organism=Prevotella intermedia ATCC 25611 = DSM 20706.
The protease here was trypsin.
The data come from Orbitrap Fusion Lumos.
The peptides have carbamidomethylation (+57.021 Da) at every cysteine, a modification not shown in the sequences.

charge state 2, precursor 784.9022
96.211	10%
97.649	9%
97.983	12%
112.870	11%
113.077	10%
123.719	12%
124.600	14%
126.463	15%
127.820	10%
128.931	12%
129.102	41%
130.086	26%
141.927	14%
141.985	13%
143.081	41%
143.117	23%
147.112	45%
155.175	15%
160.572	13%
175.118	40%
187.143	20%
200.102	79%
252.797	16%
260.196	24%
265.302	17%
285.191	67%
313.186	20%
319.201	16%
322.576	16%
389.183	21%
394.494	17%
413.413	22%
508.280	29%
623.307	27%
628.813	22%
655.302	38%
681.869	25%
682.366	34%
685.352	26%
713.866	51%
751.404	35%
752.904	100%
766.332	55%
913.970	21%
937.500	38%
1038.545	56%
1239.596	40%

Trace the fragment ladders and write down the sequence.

Precursor m/z 784.9022, charge 2+, neutral mass 1567.790 Da.

y ladder (C-terminus first), start = water + proton (19.018):
y1 147.112: +128.094 = K
y2 260.196: +113.084 = L/I
y4 508.280: +248.084 = a gap that fits M(+15.99) + T (order open)
y5 623.307: +115.027 = D
y6 751.404: +128.097 = K
y ion 937.500: +186.096 = a gap that fits W, or S + V (order open)
y ion 1038.545: +101.045 = T
Whole peptide (MH+) minus the last y ion: 530.25 = a gap (residues unknown)

The b-ion series, read from the N-terminus, with a start of 1.007 (one proton):
b2 143.081: +142.074 = maybe A + A
b3 200.102: +57.021 = G
b4 313.186: +113.084 = L/I

From b 313.186, y 1038.545 and the neutral mass: 218.07 = a gap that fits A + M(+15.99), or M + S (order open)

These steps get as far as <gap 142.074>GL<gap 218.07>T<gap 186.096>KD<gap 248.084>LK, leaving the gaps open. L stands for leucine or isoleucine, which have the same mass.

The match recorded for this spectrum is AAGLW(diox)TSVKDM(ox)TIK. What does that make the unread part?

142.074 = AA (calculated 142.074)
218.07 = W(diox) (calculated 218.069)
186.096 = SV (calculated 186.100)
248.084 = M(ox)T (calculated 248.083)
Calculated mass 1567.792 Da; observed 1567.790 Da.

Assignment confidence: 90%
Explained peaks: 147.112 y1, 260.196 y2, 508.280 y4, 623.307 y5, 751.404 y6, 937.500 y8, 1038.545 y9, 628.813 y10++, 685.352 y11++, 713.866 y12++, 143.081 b2, 200.102 b3, 313.186 b4, 655.302 b12++, 129.102 y1-H2O, 130.086 y1-NH3, 1239.596 y10-NH3, 681.869 y12-CH4SO++, 285.191 a4, 752.904 precursor-CH4SO++, 389.183 int GLW(diox), 682.366 y12-CH4SO++ isotope